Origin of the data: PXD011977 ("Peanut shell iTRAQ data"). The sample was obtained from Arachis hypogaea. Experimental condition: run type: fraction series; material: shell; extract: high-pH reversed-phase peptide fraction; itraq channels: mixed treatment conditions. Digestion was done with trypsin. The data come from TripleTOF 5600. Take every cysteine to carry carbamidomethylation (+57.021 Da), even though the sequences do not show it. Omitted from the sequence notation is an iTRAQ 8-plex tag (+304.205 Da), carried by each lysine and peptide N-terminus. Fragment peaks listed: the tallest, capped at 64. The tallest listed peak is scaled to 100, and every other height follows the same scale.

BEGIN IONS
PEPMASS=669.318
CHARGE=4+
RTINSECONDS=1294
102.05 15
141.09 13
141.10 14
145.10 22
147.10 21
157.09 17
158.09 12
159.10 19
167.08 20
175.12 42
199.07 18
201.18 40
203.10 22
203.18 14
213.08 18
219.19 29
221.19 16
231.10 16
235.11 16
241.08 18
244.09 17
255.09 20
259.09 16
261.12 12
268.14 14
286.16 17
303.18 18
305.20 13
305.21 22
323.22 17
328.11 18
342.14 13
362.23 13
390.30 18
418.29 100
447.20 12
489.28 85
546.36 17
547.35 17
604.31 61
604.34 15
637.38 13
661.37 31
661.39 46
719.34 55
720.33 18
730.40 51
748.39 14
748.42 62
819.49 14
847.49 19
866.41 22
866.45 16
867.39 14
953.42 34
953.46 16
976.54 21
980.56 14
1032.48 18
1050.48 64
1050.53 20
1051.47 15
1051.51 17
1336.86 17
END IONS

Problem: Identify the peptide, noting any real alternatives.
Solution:
- IQDSVETEESSDPSFDDSVQR [0.99]

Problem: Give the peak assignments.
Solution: 418.29 -> b1, 489.28 -> y4, 1050.48 -> y9, 748.42 -> b4, 604.31 -> y5, 719.34 -> y6, 730.40 -> b4-H2O, 953.42 -> y8, 661.37 -> b3, 866.41 -> y7, 976.54 -> b6, 847.49 -> b5, 390.30 -> a1, 303.18 -> y2, 1032.48 -> y9-H2O, 286.16 -> y2-NH3, 546.36 -> b2, 235.11 -> int SF, 231.10 -> int ET, 819.49 -> a5

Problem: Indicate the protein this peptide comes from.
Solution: Sec16 Sec23-binding domain-containing protein (Ahy_A03g016018, A0A445E1Z9), residues 548 to 568 (shared; other genes: 1).